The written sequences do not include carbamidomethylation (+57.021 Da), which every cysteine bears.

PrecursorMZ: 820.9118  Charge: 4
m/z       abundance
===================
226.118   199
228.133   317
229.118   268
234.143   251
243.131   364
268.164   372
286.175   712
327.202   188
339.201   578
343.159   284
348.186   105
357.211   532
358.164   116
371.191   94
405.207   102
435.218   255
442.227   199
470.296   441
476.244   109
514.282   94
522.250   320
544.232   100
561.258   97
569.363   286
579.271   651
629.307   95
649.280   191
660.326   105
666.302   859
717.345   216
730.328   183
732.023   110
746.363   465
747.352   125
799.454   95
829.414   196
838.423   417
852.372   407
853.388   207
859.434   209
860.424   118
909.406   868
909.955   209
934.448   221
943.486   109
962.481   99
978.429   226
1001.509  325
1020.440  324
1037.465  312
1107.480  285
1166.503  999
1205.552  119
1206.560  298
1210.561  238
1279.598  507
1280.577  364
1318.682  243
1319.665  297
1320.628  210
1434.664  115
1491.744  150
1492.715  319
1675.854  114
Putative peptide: AITALVETFKEDLEDINVIEQGWSGSSNKS (0.99)
PTMs: none | Elemental formula: C143H226N36O52 | Calculated monoisotopic mass: 3279.6147 Da | Mass error: +1.0 ppm | Matched intensity: 65% | Backbone bonds with an ion: 17 of 29 | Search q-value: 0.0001 | Protein: Nucleoporin Nup54 alpha-helical domain-containing protein (TRIADDRAFT_60101, B3S7B0) | Residues: 657-686
Marked peaks:
228.133: int. IN
229.118: int. VE
234.143: y2
243.131: int. LE
268.164: b3-H2O
286.175: b3
327.202: int. INV
339.201: b4-H2O
343.159: int. DIN
348.186: y3
357.211: b4
371.191: int. IEQ
435.218: y4
442.227: int. DINV
470.296: b5
522.250: y5
561.258: y6-H2O
569.363: b6
579.271: y6
649.280: y7-NH3
666.302: y7
799.454: b8
829.414: b15-H2O++
838.423: b15++
909.406: y9
1001.509: b18++
1020.440: y10-NH3
1037.465: y10
1166.503: y11
1279.598: y12
1318.682: b12

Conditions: The biological source of the sample is Trichoplax sp. H2. Sample details: material: whole animals. The digest was prepared with trypsin. Data were collected with HCD fragmentation on Q Exactive.